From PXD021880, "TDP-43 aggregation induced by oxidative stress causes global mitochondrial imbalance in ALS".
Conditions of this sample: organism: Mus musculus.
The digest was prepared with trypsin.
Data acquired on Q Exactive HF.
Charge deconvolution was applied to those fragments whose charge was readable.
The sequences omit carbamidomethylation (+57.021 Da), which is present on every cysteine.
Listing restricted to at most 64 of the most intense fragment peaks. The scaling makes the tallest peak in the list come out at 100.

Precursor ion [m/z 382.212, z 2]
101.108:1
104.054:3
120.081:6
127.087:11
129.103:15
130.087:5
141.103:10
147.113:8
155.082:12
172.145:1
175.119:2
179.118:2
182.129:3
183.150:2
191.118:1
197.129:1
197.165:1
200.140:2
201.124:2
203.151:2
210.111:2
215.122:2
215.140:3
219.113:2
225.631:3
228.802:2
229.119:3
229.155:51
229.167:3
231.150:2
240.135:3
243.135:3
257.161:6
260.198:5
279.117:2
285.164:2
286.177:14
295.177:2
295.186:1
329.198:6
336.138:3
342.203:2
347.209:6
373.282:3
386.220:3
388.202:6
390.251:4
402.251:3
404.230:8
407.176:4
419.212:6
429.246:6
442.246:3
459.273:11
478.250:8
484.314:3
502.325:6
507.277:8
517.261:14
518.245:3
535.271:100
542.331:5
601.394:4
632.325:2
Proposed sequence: KAFMGPL
Assignment confidence: 0.95
Formula: C36H58N8O8S
Explained intensity: 61%
Peptide ends: one end was not made by the enzyme
Order taken from the database: K1-A2
Ion assignments: 229.155 -> y2 +PL, 286.177 -> y3 +G, 200.140 -> b2 +KA, 347.209 -> b3 +F, 478.250 -> b4 +M, 535.271 -> b5 +G, 632.325 -> b6 +P, 182.129 -> b2-H2O, 329.198 -> b3-H2O, 517.261 -> b5-H2O, 518.245 -> b5-NH3, 101.108 -> a1, 172.145 -> a2, 507.277 -> a5, 127.087 -> int. GP-CO, 155.082 -> int. GP, 191.118 -> int. AF-CO, 219.113 -> int. AF, 279.117 -> int. FM, 336.138 -> int. FMG, 407.176 -> int. AFMG, 104.054 -> imm. M, 120.081 -> imm. F